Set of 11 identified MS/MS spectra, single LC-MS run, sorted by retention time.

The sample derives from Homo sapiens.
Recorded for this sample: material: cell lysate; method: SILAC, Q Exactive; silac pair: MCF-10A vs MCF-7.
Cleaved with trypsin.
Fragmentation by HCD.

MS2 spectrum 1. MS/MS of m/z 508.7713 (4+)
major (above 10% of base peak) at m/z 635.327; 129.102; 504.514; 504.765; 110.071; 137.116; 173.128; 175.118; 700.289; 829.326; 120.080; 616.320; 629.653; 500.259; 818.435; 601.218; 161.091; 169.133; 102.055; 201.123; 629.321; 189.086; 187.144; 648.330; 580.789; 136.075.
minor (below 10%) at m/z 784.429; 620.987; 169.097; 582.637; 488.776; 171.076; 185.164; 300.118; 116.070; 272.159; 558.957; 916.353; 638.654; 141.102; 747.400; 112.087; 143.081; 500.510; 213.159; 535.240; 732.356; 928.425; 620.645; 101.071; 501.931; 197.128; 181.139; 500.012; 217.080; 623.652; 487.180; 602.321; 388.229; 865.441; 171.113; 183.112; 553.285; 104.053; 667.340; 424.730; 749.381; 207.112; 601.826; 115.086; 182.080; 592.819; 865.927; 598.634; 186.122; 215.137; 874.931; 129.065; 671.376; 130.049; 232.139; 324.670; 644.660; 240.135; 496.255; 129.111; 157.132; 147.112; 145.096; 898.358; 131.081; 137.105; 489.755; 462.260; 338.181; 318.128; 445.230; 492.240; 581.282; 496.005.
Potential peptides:
- KGTANARMPEKVTWMRR [99%]
Assigned peaks: 175.118 (y1) | 462.260 (y3) | 648.330 (y4) | 324.670 (y4^2) | 749.381 (y5) | 424.730 (y6^2) | 488.776 (y7^2) | 601.826 (y9^2) | 667.340 (y10^2) | 445.230 (y10^3) | 558.957 (y13^3) | 582.637 (y14^3) | 616.320 (y15^3) | 635.327 (y16^3) | 186.122 (b2) | 592.819 (b11^2) | 732.356 (y5-NH3) | 169.097 (b2-NH3) | 504.514 (p-NH3^4) | 102.055 (E immonium) | 104.053 (M immonium) | 112.087 (R-NH3 immonium) | 129.111 (R immonium) | 504.765 (p-NH3^4 13C)

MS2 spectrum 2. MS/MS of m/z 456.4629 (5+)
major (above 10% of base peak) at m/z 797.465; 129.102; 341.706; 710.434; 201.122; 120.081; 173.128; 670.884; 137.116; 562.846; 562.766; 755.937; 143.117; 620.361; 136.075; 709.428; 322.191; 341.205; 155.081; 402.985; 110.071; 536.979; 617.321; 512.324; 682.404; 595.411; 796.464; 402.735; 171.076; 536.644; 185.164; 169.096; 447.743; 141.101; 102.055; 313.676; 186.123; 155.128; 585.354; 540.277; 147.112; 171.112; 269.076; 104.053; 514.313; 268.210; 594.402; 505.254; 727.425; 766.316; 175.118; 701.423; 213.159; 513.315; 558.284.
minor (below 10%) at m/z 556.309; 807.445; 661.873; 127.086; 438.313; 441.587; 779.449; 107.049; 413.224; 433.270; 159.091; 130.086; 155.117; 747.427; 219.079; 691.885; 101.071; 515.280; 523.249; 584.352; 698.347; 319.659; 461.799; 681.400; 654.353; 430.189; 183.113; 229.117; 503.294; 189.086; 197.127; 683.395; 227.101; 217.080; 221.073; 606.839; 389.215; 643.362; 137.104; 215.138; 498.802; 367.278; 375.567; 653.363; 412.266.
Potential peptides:
- KGEKDIPGLTDTTVPRRLGPK [99%]
Assigned peaks: 147.112 (y1) | 412.266 (y7^2) | 461.799 (y8^2) | 512.324 (y9^2) | 562.846 (y10^2) | 375.567 (y10^3) | 620.361 (y11^2) | 670.884 (y12^2) | 727.425 (y13^2) | 755.937 (y14^2) | 536.644 (y15^3) | 186.123 (b2) | 558.284 (b5) | 413.224 (b8^2) | 129.102 (y1-H2O) | 130.086 (y1-NH3) | 661.873 (y12-H2O^2) | 747.427 (y14-NH3^2) | 169.096 (b2-NH3) | 540.277 (b5-H2O) | 653.363 (b6-H2O) | 102.055 (E immonium) | 536.979 (y15^3 13C)

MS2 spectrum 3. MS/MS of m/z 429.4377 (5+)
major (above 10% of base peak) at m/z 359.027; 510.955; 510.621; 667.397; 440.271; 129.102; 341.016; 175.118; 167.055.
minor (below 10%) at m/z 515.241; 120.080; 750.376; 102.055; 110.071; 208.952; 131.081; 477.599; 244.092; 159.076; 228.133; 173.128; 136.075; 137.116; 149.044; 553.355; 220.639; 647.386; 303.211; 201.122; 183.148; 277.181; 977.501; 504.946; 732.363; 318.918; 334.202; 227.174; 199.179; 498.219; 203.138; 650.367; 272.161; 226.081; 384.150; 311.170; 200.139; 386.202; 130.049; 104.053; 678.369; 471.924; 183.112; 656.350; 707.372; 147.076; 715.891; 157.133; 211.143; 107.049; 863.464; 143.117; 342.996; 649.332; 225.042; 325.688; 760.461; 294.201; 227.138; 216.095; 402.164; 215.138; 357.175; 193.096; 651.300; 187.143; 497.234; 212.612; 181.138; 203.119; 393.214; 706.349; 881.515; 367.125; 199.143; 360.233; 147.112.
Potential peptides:
- SAINEVVTREYTINIHKR [99%]
Assigned peaks: 175.118 (y1) | 303.211 (y2) | 440.271 (y3) | 220.639 (y3^2) | 553.355 (y4) | 277.181 (y4^2) | 667.397 (y5) | 334.202 (y5^2) | 715.891 (y11^2) | 477.599 (y11^3) | 510.621 (y12^3) | 159.076 (b2) | 272.161 (b3) | 386.202 (b4) | 515.241 (b5) | 650.367 (y5-NH3) | 325.688 (y5-NH3^2) | 497.234 (b5-H2O) | 498.219 (b5-NH3) | 131.081 (a2) | 357.175 (int. INE) | 102.055 (E immonium) | 110.071 (H immonium) | 136.075 (Y immonium) | 510.955 (y12^3 13C)

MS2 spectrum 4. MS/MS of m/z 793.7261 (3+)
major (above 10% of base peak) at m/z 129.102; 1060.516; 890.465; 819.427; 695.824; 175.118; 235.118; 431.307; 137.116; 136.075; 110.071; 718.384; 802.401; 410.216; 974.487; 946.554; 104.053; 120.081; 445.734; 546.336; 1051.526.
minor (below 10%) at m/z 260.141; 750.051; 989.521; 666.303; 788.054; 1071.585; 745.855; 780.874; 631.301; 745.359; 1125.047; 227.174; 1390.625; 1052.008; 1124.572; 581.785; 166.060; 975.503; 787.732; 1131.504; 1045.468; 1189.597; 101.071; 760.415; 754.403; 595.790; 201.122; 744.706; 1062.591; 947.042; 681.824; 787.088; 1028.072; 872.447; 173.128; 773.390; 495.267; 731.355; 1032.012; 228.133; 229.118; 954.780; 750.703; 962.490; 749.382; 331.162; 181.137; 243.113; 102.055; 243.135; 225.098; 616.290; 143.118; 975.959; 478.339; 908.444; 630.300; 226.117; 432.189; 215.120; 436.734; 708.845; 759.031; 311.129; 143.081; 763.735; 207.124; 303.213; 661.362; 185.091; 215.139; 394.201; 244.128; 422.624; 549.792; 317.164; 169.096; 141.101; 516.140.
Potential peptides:
- MKGDYYRYLAEVATGDDKKR [99%]
Assigned peaks: 175.118 (y1) | 303.213 (y2) | 431.307 (y3) | 546.336 (y4) | 661.362 (y5) | 718.384 (y6) | 819.427 (y7) | 410.216 (y7^2) | 890.465 (y8) | 445.734 (y8^2) | 989.521 (y9) | 495.267 (y9^2) | 1189.597 (y11) | 974.487 (y16^2) | 1032.012 (y17^2) | 1060.516 (y18^2) | 1124.572 (y19^2) | 750.051 (y19^3) | 260.141 (b2) | 317.164 (b3) | 432.189 (b4) | 595.790 (b9^2) | 631.301 (b10^2) | 1390.625 (b11) | 695.824 (b11^2) | 745.359 (b12^2) | 780.874 (b13^2) | 802.401 (y7-NH3) | 872.447 (y8-H2O) | 436.734 (y8-H2O^2) | 1051.526 (y18-H2O^2) | 1052.008 (y18-NH3^2) | 243.113 (b2-NH3) | 787.732 (p-H2O^3) | 788.054 (p-NH3^3) | 201.122 (int. EV-CO) | 229.118 (int. EV) | 244.128 (int. DK) | 102.055 (E immonium) | 104.053 (M immonium) | 136.075 (Y immonium) | 745.855 (b12^2 13C)

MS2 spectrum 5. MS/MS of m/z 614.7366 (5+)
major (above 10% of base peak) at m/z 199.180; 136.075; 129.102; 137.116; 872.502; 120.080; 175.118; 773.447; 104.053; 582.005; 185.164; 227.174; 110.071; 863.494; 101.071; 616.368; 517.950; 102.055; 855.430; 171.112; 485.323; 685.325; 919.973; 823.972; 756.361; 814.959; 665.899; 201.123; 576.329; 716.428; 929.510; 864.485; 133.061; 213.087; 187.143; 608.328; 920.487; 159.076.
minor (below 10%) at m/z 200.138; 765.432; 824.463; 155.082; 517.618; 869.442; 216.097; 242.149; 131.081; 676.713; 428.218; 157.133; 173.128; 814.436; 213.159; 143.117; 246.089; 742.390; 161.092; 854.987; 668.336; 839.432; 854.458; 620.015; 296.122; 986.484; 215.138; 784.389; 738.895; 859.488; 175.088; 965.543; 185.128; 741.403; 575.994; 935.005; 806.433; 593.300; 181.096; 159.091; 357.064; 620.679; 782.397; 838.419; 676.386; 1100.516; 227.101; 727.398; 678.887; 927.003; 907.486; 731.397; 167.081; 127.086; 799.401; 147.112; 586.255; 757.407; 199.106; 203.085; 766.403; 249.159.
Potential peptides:
- LIGDAAKNQVAMNPTNTVFDAKRLIGRR [90%]
Assigned peaks: 175.118 (y1) | 485.323 (y8^2) | 616.368 (y10^2) | 665.899 (y11^2) | 716.428 (y12^2) | 773.447 (y13^2) | 823.972 (y14^2) | 872.502 (y15^2) | 582.005 (y15^3) | 929.510 (y16^2) | 620.015 (y16^3) | 227.174 (b2) | 919.973 (b18^2) | 814.959 (y14-H2O^2) | 863.494 (y15-H2O^2) | 765.432 (b8-H2O) | 766.403 (b8-NH3) | 199.180 (a2) | 143.117 (int. IG-CO) | 171.112 (int. IG) | 173.128 (int. TV-CO) | 175.088 (int. AM-CO) | 181.096 (int. PT-H2O) | 199.106 (int. PT) | 200.138 (int. AK) | 201.123 (int. TV) | 203.085 (int. AM) | 216.097 (int. TN) | 246.089 (int. MN) | 101.071 (Q immonium) | 104.053 (M immonium) | 120.080 (F immonium)

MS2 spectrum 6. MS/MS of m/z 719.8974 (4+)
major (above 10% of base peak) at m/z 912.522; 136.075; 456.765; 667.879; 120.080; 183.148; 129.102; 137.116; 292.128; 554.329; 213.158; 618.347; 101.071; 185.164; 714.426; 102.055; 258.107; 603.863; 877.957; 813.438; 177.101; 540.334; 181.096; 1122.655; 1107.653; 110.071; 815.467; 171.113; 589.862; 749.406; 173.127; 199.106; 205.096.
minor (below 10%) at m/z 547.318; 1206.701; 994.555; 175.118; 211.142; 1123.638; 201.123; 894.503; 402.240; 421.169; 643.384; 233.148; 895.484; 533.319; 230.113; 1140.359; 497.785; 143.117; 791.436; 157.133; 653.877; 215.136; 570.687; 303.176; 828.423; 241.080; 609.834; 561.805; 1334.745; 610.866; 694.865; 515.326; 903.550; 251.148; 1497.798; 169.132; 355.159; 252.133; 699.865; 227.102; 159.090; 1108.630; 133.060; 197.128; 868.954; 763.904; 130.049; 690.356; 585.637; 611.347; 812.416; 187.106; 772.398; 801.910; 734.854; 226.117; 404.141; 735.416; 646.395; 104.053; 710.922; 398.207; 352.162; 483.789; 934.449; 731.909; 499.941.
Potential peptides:
- ARKLAQQYYLVYQEPIPTAQLVQR [99%]
Assigned peaks: 175.118 (y1) | 303.176 (y2) | 402.240 (y3) | 515.326 (y4) | 643.384 (y5) | 714.426 (y6) | 815.467 (y7) | 912.522 (y8) | 456.765 (y8^2) | 1122.655 (y10) | 561.805 (b9^2) | 618.347 (b10^2) | 1334.745 (b11) | 667.879 (b11^2) | 1497.798 (b12) | 749.406 (b12^2) | 499.941 (b12^3) | 813.438 (b13^2) | 877.957 (b14^2) | 585.637 (b14^3) | 894.503 (y8-H2O) | 895.484 (y8-NH3) | 609.834 (b10-NH3^2) | 868.954 (b14-H2O^2) | 171.113 (int. PT-CO) | 181.096 (int. PT-H2O) | 183.148 (int. PI-CO) | 185.164 (int. LV-CO) | 199.106 (int. PT) | 211.142 (int. PI) | 213.158 (int. LV) | 227.102 (int. EP) | 230.113 (int. QE-CO) | 258.107 (int. QE) | 292.128 (int. QY) | 355.159 (int. QEP) | 421.169 (int. YQE) | 101.071 (Q immonium) | 102.055 (E immonium) | 136.075 (Y immonium)

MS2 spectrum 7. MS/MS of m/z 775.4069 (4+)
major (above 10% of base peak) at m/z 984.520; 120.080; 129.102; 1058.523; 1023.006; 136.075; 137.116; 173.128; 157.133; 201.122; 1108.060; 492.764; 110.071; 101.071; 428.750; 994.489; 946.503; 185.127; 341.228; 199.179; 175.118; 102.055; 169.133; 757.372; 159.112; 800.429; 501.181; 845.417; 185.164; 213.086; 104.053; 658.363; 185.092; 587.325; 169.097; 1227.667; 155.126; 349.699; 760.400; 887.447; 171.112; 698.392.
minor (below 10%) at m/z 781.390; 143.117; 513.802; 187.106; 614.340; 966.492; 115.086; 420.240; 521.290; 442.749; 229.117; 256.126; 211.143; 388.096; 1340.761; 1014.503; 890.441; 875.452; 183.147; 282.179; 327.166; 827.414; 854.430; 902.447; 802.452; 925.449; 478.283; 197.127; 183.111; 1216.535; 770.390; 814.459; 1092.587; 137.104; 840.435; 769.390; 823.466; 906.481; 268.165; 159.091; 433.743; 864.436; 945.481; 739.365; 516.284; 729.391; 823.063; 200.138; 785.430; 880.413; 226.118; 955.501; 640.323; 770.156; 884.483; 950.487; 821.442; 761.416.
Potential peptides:
- RAIKNDSVVAGGGAIEMELSKYLRDYSR [90%]
Assigned peaks: 175.118 (y1) | 845.417 (y13^2) | 994.489 (y17^2) | 1023.006 (y18^2) | 1058.523 (y19^2) | 1108.060 (y20^2) | 341.228 (b3) | 698.392 (b6) | 349.699 (b6^2) | 785.430 (b7) | 442.749 (b8^2) | 433.743 (b8-H2O^2) | 102.055 (E immonium) | 104.053 (M immonium) | 136.075 (Y immonium)

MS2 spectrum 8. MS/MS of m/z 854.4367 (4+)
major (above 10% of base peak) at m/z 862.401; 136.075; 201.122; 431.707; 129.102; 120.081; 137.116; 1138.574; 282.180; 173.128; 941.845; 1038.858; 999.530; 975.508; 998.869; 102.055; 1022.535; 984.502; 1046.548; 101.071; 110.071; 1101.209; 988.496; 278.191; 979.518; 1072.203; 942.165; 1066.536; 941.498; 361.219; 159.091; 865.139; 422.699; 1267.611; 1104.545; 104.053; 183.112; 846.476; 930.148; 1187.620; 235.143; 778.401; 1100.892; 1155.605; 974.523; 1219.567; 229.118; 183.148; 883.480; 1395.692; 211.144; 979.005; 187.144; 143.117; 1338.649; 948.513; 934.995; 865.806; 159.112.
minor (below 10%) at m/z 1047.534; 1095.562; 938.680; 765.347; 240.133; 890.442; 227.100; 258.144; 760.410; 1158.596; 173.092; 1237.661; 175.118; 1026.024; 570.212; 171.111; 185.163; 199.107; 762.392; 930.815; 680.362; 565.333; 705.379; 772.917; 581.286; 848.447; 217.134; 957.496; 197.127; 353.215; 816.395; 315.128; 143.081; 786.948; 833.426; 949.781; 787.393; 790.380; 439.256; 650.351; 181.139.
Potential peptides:
- ISVYYNEATGGKYVPRAILVDLEPGTMDSVR isolated at M+1 [85%]
- other [15%]
Assigned peaks: 175.118 (y1) | 361.219 (y3) | 765.347 (y7) | 862.401 (y8) | 431.707 (y8^2) | 1104.545 (y10) | 1219.567 (y11) | 772.917 (y14^2) | 934.995 (y17^2) | 1237.661 (y23^2) | 930.148 (y26^3) | 984.502 (y27^3) | 1038.858 (y28^3) | 1100.892 (y30^3) | 201.122 (b2) | 1155.605 (b21^2) | 1047.534 (b29^3) | 422.699 (y8-H2O^2) | 183.112 (b2-H2O) | 282.180 (b3-H2O) | 173.128 (a2) | 315.128 (int. NEA) | 102.055 (E immonium) | 104.053 (M immonium) | 136.075 (Y immonium)

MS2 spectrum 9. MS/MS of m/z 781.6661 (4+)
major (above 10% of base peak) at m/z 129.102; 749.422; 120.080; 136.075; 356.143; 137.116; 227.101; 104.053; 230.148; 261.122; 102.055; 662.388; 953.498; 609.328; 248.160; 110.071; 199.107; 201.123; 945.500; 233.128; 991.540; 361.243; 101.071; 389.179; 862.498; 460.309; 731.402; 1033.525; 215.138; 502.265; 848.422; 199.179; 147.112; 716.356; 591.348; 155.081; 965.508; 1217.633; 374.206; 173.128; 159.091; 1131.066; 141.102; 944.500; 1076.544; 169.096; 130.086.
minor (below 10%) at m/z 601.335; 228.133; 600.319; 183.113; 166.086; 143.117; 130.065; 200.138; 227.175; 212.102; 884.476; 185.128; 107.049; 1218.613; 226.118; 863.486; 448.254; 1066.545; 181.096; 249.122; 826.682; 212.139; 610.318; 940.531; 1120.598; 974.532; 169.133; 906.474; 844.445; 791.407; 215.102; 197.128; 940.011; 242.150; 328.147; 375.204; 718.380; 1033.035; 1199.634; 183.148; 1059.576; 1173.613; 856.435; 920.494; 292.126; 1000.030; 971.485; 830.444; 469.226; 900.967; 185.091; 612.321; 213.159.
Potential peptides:
- TKPYIQVDIGGGQTKTFAPEEISAMVLTK isolated at M+1 [90%]
Assigned peaks: 147.112 (y1) | 248.160 (y2) | 361.243 (y3) | 460.309 (y4) | 591.348 (y5) | 662.388 (y6) | 749.422 (y7) | 862.498 (y8) | 991.540 (y9) | 1120.598 (y10) | 1217.633 (y11) | 609.328 (y11^2) | 718.380 (y13^2) | 1033.035 (y20^2) | 230.148 (b2) | 731.402 (b6) | 945.500 (b8) | 844.445 (b16^2) | 612.321 (b17^3) | 953.498 (b18^2) | 1066.545 (b20^2) | 1131.066 (b21^2) | 129.102 (y1-H2O) | 130.086 (y1-NH3) | 974.532 (y9-NH3) | 1199.634 (y11-H2O) | 600.319 (y11-H2O^2) | 212.139 (b2-H2O) | 944.500 (b18-H2O^2) | 141.102 (int. AP-CO) | 169.096 (int. AP) | 173.128 (int. IS-CO) | 183.113 (int. IS-H2O) | 197.128 (int. LT-H2O) | 199.107 (int. PE-CO) | 200.138 (int. QV-CO) | 201.123 (int. IS) | 213.159 (int. VL) | 215.102 (int. VD) | 215.138 (int. LT) | 227.101 (int. PE) | 228.133 (int. QV) | 233.128 (int. PY-CO) | 242.150 (int. IQ) | 249.122 (int. TF) | 261.122 (int. PY) | 356.143 (int. PEE) | 374.206 (int. PYI) | 448.254 (int. KTFA) | 469.226 (int. PEEI) | 502.265 (int. PYIQ) | 716.356 (int. PYIQVD) | 101.071 (Q immonium) | 102.055 (E immonium) | 104.053 (M immonium) | 120.080 (F immonium) | 136.075 (Y immonium)

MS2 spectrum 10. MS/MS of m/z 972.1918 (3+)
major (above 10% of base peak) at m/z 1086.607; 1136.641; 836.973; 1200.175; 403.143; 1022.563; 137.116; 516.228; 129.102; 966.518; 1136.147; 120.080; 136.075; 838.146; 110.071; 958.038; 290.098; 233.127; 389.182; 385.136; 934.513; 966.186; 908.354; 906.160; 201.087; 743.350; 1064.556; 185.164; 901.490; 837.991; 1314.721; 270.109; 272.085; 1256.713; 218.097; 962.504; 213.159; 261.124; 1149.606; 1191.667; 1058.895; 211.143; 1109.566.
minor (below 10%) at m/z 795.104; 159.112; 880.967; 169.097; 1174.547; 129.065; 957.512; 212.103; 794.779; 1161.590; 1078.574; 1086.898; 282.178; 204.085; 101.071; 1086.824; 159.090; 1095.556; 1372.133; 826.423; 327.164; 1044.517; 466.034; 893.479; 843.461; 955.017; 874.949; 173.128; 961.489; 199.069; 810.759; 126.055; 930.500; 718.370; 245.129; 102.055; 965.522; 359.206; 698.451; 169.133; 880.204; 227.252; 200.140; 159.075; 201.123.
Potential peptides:
- [+42.0106]-ASSDIQVKELEKRASGQAFELILSPR [90%]
Assigned peaks: 359.206 (y3) | 698.451 (y6) | 836.973 (y15^2) | 901.490 (y16^2) | 958.038 (y17^2) | 1022.563 (y18^2) | 1086.607 (y19^2) | 1136.147 (y20^2) | 1200.175 (y21^2) | 1256.713 (y22^2) | 934.513 (y25^3) | 201.087 (b2) | 403.143 (b4) | 516.228 (b5) | 743.350 (b7) | 1191.667 (y21-NH3^2) | 270.109 (b3-H2O) | 385.136 (b4-H2O) | 1095.556 (b10-H2O) | 962.504 (b18-NH3^2) | 966.186 (p-H2O^3) | 966.518 (p-NH3^3) | 159.075 (int. AS) | 173.128 (int. LS-CO) | 201.123 (int. LS) | 272.085 (int. SSD-H2O) | 290.098 (int. SSD) | 101.071 (Q immonium) | 102.055 (E immonium) | 120.080 (F immonium) | 1136.641 (y20^2 13C)

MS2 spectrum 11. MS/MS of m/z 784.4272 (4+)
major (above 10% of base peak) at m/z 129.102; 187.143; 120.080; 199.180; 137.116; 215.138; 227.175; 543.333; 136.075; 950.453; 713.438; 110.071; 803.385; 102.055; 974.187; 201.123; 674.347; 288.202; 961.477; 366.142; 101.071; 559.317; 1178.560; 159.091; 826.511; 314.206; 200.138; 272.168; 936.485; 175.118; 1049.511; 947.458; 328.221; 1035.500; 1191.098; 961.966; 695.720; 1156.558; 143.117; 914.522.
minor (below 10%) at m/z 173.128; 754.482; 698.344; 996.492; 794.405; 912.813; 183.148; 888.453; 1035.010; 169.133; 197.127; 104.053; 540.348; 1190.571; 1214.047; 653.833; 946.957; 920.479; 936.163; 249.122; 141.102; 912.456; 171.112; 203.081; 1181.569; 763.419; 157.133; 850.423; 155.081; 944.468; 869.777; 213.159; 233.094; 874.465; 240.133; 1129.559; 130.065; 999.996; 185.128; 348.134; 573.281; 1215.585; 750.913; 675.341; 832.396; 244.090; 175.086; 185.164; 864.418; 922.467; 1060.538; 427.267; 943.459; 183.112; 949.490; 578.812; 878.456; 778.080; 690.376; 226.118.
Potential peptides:
- TLLAKNLPYKVTQDELKEVFEDAAEIR isolated at M+1 [90%]
Assigned peaks: 175.118 (y1) | 288.202 (y2) | 559.317 (y5) | 674.347 (y6) | 803.385 (y7) | 950.453 (y8) | 1049.511 (y9) | 1178.560 (y10) | 653.833 (y11^2) | 946.957 (y16^2) | 996.492 (y17^2) | 1060.538 (y18^2) | 869.777 (y22^3) | 936.163 (y24^3) | 215.138 (b2) | 328.221 (b3) | 754.482 (b7) | 695.720 (b18^3) | 949.490 (b25^3) | 197.127 (b2-H2O) | 187.143 (a2) | 427.267 (int. LAKN) | 101.071 (Q immonium) | 102.055 (E immonium) | 120.080 (F immonium) | 136.075 (Y immonium) | 947.458 (y16^2 13C)